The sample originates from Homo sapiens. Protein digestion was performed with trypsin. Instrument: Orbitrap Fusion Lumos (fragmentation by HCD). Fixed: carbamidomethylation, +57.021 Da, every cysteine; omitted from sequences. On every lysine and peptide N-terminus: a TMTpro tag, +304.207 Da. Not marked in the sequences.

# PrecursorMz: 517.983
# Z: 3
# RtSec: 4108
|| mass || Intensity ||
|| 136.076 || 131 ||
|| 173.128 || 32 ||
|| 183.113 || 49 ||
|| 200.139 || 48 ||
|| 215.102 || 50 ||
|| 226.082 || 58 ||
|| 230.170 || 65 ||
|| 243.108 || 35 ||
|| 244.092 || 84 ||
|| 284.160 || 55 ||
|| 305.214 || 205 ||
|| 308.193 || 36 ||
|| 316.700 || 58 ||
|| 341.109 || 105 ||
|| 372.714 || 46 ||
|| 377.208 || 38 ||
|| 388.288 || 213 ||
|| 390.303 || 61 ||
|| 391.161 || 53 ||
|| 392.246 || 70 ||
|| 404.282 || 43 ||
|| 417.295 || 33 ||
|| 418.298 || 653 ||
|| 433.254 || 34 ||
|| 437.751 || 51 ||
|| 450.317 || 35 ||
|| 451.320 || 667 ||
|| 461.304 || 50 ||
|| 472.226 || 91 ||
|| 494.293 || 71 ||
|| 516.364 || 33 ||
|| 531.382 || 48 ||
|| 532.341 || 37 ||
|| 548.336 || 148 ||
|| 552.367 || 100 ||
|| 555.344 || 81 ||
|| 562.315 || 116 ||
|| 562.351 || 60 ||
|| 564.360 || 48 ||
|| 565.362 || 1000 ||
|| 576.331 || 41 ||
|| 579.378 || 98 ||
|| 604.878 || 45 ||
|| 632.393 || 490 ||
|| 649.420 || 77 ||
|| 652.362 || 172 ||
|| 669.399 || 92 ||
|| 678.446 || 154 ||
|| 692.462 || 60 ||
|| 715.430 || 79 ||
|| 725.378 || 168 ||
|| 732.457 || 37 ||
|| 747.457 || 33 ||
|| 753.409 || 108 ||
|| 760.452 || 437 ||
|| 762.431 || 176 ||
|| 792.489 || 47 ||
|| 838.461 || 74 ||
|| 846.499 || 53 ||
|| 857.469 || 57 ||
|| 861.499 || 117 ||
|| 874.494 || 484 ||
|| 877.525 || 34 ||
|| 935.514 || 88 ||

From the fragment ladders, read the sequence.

The 3+ precursor at m/z 517.983 corresponds to a neutral mass of 1550.927 Da.

y ladder (C-terminus first), start = water + proton (19.018):
y1 451.320: +432.302 = K(+304.21)
y2 565.362: +114.042 = N
y3 678.446: +113.084 = L/I
y4 792.489: +114.043 = N
From the last y ion up to MH+: 759.45 = an unread stretch

b ladder as read from the N-terminus, with a proton (1.007) as the base:
b1 418.298: +417.291 = L/I with the terminal +304.21
b3 632.393: +214.095 = a gap consistent with D + V
b4 760.452: +128.059 = Q
b5 874.494: +114.042 = N
MH+ minus water minus the last b ion: 659.43 = an unread stretch

Combined: L[gap 214.095]QNLNK. These steps give only the mass of each gap. L = Leu or Ile.

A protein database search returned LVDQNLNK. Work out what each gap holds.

214.095: VD, 214.095 by calculation
Whole peptide: calculated 1550.928 Da, measured 1550.927.

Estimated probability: 0.99
Peak annotations:
  215.102 int VD
  243.108 int QN
  244.092 int DQ
  305.214 tag ion
  390.303 a1
  418.298 b1
  451.320 y1
  548.336 y2-NH3
  565.362 y2
  632.393 b3
  678.446 y3
  732.457 a4
  760.452 b4
  792.489 y4
  846.499 a5
  857.469 b5-NH3
  874.494 b5